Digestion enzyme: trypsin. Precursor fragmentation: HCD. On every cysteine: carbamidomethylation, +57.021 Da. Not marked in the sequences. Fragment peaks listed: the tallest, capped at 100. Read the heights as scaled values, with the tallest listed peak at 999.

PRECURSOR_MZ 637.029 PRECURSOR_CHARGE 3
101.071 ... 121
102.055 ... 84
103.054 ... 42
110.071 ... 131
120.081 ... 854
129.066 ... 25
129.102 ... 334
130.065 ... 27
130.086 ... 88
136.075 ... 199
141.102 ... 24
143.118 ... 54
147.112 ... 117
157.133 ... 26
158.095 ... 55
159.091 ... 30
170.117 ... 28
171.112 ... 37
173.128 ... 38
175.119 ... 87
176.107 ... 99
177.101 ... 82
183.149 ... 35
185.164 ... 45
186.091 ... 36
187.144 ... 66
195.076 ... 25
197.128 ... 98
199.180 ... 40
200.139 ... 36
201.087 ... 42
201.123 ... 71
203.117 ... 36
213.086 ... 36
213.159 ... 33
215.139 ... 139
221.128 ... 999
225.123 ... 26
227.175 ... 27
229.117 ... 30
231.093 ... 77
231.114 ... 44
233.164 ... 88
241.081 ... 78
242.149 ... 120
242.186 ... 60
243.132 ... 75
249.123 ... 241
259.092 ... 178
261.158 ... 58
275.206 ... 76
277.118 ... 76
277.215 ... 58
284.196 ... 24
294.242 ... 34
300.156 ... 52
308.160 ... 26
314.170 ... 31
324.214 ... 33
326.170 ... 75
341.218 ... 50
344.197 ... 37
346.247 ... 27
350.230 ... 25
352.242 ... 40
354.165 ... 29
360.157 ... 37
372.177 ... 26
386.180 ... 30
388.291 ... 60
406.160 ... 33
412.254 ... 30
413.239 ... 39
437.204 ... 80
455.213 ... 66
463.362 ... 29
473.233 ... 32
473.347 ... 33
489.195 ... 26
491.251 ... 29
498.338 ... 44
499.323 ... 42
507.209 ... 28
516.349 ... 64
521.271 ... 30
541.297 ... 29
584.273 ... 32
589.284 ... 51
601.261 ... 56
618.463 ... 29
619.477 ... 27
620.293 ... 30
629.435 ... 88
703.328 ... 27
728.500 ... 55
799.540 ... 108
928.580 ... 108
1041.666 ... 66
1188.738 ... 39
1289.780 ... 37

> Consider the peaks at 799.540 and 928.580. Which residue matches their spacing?
With a residue mass of 129.043, glutamate (E) matches the gap of 129.040.

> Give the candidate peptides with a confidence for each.
#1 TFEEITFLEAVIQLKK | 99%

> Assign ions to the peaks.
221.128 a(2)
120.081 imm. F
129.102 y(1)-H2O
249.123 b(2)
259.092 int. EE
215.139 int. IT
101.071 imm. Q
242.149 int. IQ
147.112 y(1)
799.540 y(7)
928.580 y(8)
197.128 int. IT-H2O
130.086 y(1)-NH3
233.164 int. FL-CO
629.435 y(5)
102.055 imm. E
241.081 int. EE-H2O
275.206 y(2)
277.118 int. FE
243.132 int. EI
1041.666 y(9)
187.144 int. IT-CO
516.349 y(4)
242.186 int. LK
388.291 y(3)
261.158 int. FL
728.500 y(6)
143.118 int. AV-CO
300.156 int. EAV
341.218 int. VIQ
185.164 int. VI-CO
498.338 y(4)-H2O
231.114 b(2)-H2O
499.323 y(4)-NH3
201.087 int. EA
1188.738 y(10)
413.239 int. LEAV
1289.780 y(11)
171.112 int. AV
360.157 b(3)-H2O
213.159 int. VI
406.160 int. FEE
314.170 int. LEA
620.293 b(5)
412.254 int. AVIQ
354.165 int. EEI-H2O
491.251 int. EITF
507.209 b(4)
703.328 b(6)-H2O
489.195 b(4)-H2O
372.177 int. EEI
225.123 int. EI-H2O
284.196 int. AVI

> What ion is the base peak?
m/z 221.128 is a(2): the first 2 residues (TF), charge 1+, minus CO.